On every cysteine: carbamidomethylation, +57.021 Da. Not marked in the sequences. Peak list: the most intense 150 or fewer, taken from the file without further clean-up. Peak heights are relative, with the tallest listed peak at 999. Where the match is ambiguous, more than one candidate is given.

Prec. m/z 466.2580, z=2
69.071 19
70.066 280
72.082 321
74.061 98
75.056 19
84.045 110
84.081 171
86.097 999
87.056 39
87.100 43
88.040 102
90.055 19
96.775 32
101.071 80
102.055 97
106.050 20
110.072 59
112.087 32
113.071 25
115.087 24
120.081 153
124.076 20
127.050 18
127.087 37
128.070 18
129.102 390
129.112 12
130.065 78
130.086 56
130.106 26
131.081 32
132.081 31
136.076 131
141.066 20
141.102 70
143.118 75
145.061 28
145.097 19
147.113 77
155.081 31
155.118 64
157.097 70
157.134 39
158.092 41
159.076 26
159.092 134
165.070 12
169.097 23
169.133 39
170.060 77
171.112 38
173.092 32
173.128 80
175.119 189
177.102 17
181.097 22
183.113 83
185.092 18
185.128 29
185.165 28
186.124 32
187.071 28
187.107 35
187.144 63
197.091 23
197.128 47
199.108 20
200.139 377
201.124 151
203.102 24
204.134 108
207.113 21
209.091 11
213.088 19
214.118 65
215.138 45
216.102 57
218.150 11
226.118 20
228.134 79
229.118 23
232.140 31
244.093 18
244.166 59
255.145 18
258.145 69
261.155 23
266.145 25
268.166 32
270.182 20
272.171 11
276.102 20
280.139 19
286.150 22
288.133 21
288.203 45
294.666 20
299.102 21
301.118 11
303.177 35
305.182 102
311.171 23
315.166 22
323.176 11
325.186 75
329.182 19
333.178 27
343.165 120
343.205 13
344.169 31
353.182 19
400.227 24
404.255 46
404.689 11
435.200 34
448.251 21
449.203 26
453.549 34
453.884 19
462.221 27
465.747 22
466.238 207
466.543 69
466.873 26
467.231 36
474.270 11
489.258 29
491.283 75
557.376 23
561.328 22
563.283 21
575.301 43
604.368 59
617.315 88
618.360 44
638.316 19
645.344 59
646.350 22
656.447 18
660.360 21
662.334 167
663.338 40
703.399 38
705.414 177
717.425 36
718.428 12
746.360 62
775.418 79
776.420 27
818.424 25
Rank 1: GVISLEEGK - 0.98
Modified residues: none
Elemental formula: C40H70N10O15
Calculated mass: 930.5022 Da
Error: -0.8 ppm
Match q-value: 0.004
Precursor neutral mass: 930.501 Da
Specificity: one end was not made by the enzyme
Order not fixed by the main ion series: G1-V2
Marked peaks: y1 = 147.113, y2 = 204.134, y3 = 333.178, y4 = 462.221, y5 = 575.301, y6 = 662.334, y7 = 775.418, b2 = 157.097, b3 = 270.182, y1-NH3 = 130.086, y2-H2O = 186.124, y2-NH3 = 187.107, y3-H2O = 315.166, a2 = 129.102, imm(V) = 72.082, imm(E-H2O) = 84.045, imm(K-NH3) = 84.081, imm(L/I) = 86.097, imm(E) = 102.055, imm(L/I) isotope = 87.100, y6 isotope = 663.338, y7 isotope = 776.420

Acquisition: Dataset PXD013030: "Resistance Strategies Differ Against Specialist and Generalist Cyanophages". Enzymatic digestion was performed using trypsin. Instrument used: Q Exactive. Fragmentation used: HCD.